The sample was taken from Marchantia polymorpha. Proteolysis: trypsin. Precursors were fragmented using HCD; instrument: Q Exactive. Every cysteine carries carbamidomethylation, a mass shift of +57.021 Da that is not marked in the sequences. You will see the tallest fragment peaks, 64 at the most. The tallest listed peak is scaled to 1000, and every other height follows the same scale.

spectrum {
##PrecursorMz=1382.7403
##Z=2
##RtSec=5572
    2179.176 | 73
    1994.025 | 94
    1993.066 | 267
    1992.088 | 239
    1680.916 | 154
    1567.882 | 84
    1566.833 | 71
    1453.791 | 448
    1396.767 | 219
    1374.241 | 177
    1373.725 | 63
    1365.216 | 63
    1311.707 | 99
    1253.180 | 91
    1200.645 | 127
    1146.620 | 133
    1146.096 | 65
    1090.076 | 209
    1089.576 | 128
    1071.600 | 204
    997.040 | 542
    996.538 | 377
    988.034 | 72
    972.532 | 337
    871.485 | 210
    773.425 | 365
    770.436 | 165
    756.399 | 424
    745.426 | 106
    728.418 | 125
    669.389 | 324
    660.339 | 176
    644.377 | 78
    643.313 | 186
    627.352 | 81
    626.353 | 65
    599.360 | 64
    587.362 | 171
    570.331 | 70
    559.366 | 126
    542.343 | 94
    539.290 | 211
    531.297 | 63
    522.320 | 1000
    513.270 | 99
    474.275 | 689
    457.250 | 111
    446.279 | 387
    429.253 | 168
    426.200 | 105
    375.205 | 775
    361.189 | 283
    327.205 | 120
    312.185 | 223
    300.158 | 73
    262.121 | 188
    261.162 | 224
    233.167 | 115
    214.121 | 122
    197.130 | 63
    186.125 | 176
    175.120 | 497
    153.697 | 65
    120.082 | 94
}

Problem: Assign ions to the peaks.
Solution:
mz,ion
120.082,immonium F
175.120,y1
186.125,internal-NV-CO
197.130,internal-PV
214.121,internal-NV
233.167,a2
261.162,b2
262.121,internal-FN
300.158,internal-LGE
327.205,internal-NVL
361.189,internal-FNV
375.205,b3
426.200,internal-PVDN
446.279,a4
457.250,b4-NH3
474.275,b4
522.320,y4
539.290,internal-PVDNL
559.366,a5
570.331,b5-NH3
587.362,b5
627.352,b6-NH3
644.377,b6
669.389,y5
745.426,a7
756.399,b7-NH3
770.436,y6
773.425,b7
871.485,y7
972.532,y8
988.034,y18-NH3++
996.538,y18++
997.040,y18++ M+1
1071.600,y9
1089.576,y20++
1090.076,y20++ M+1
1200.645,y10
1311.707,b12
1374.241,p-NH3++
1396.767,y12
1453.791,y13
1680.916,y15

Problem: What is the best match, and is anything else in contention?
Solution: IFNVLGEPVDNLGPVEVTTTFPIHR
Estimated confidence: 0.99

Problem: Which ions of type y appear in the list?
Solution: y1, y4, y5, y6, y7, y8, y9, y10, y12, y13, y15, y18 and y20.

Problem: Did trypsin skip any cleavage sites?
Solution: No missed sites.

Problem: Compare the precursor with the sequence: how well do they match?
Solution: We calculate m/z 1382.7371, so the error is +2.3 ppm.